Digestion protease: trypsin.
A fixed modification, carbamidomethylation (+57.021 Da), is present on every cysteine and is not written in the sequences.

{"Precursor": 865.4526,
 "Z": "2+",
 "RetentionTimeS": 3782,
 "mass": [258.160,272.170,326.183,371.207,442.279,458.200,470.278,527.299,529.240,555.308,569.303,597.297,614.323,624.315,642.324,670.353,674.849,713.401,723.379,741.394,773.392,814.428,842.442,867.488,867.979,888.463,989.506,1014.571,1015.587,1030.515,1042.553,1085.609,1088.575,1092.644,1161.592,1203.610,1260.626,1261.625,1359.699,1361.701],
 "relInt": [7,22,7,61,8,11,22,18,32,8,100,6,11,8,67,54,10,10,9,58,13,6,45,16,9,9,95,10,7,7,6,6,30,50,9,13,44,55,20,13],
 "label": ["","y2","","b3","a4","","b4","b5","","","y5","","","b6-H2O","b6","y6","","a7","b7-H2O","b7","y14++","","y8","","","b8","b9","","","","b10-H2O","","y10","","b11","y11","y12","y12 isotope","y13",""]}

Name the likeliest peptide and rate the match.
LAWVGDVFTATPAEPR 99%

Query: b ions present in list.
b3, b4, b5, b6, b7, b8, b9 and b11.